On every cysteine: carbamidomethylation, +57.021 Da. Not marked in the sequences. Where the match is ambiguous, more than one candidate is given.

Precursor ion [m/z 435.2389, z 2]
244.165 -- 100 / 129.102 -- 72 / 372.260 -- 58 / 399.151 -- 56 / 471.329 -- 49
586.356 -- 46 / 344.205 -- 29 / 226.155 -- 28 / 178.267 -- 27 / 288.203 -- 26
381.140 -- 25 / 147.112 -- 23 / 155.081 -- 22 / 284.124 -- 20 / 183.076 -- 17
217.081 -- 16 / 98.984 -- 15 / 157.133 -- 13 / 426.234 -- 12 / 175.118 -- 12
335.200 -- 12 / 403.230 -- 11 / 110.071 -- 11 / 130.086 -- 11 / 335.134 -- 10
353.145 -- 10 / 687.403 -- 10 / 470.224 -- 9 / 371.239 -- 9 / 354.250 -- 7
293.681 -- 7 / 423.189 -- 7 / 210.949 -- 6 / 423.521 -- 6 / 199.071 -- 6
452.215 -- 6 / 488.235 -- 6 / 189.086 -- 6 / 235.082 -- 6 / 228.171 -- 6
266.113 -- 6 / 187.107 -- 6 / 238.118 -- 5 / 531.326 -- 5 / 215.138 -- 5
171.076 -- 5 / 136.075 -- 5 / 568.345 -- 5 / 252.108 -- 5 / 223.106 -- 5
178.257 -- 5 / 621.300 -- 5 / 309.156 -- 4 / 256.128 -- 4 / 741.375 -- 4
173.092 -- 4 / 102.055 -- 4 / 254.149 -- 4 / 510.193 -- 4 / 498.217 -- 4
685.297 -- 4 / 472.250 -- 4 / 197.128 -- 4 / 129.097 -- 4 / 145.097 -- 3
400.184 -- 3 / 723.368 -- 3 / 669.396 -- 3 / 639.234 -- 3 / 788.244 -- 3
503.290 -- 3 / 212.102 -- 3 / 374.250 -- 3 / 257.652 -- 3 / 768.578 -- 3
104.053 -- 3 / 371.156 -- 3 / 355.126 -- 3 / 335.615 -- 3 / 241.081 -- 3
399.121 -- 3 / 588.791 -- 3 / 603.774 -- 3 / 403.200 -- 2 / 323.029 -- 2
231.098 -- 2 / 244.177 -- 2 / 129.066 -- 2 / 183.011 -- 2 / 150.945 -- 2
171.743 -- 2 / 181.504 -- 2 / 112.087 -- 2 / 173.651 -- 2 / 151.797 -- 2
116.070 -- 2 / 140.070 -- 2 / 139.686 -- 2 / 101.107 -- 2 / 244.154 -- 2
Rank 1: [Gln->pyro-Glu]-QATDVKPK - 99%
Modifications: cyclisation to pyroglutamate on the N-terminus; Formula: C38H64N10O13; Explained intensity: 67%; Cleavages seen: 6 of 7; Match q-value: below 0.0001; From protein: Microtubule associated protein 1B (MAP1B, A0A096NBM8); Protein positions: 740-747; Precursor neutral mass: 868.463 Da
Ions assigned: 101.107 [immonium K], 129.102 [y1-H2O], 130.086 [y1-NH3], 145.097 [internal-AT-CO], 147.112 [y1], 155.081 [a2], 173.092 [internal-AT], 183.076 [b2], 189.086 [internal-TD-CO], 199.071 [internal-TD-H2O], 217.081 [internal-TD], 226.155 [y2-H2O], 228.171 [internal-VK], 244.165 [y2], 256.128 [a3], 266.113 [b3-H2O], 284.124 [b3], 293.681 [y5 2+], 335.200 [y6-H2O 2+], 344.205 [y6 2+], 354.250 [y3-H2O], 371.156 [a4], 372.260 [y3], 381.140 [b4-H2O], 399.151 [b4], 426.234 [precursor-H2O 2+], 470.224 [a5], 471.329 [y4], 498.217 [b5], 568.345 [y5-H2O], 586.356 [y5], 669.396 [y6-H2O], 687.403 [y6], 723.368 [b7]
Further peaks fit a co-eluting peptide: NHEEEMKDLR, charge 3, m/z 434.20; its peaks: 175.118 [y1], 252.108 [b2], 288.203 [y2], 403.230 [y3], 510.193 [b4], 531.326 [y4], 639.234 [b5]

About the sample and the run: The sample: organism: Papio (baboon). Protein digestion was performed with trypsin. Run on Orbitrap Fusion Lumos, fragmented with HCD.